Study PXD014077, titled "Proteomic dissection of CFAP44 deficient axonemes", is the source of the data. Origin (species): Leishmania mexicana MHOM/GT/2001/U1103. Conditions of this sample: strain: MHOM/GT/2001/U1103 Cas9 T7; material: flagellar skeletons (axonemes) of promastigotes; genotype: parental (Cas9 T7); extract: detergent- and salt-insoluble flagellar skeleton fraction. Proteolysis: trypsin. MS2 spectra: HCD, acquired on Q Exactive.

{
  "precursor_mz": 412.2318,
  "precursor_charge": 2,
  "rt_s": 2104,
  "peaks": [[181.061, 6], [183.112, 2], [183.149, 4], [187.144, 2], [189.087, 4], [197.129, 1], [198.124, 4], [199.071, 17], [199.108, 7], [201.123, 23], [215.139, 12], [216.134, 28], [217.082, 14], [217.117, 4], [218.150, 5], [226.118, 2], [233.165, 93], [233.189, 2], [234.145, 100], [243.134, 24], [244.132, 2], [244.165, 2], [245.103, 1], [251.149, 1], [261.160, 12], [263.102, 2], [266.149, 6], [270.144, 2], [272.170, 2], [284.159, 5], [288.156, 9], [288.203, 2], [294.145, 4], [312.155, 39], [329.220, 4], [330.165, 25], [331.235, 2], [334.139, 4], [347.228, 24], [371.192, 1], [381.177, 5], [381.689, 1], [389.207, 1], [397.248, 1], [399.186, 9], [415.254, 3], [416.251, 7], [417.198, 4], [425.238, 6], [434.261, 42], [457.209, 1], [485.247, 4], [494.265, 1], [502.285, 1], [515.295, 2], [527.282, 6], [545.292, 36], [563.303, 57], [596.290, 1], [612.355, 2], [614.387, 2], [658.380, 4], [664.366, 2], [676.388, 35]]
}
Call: FLESLSK
Reliability: high, 99%
Protein: Cilia- and flagella-associated protein 53 (LMXM_23_1450, E9AWH7)
Organism: Leishmania mexicana
Precursor neutral mass: 822.449 Da
Order not fixed by the main ion series: S6-K7
Interpreted peaks: {"183.11": "internal SL-H2O", "189.09": "internal ES-CO", "199.07": "internal ES-H2O", "201.12": "internal SL", "215.14": "internal LE-CO", "216.13": "y2-H2O", "217.08": "internal ES", "217.12": "y2-NH3", "233.17": "a2", "234.15": "y2", "243.13": "internal LE", "261.16": "b2", "270.14": "internal SLS-H2O", "288.16": "internal SLS", "312.16": "internal LES-H2O", "329.22": "y3-H2O", "330.17": "internal LES", "347.23": "y3", "416.25": "y4-H2O", "417.20": "internal ESLS", "434.26": "y4", "545.29": "y5-H2O", "563.30": "y5", "658.38": "y6-H2O", "676.39": "y6"}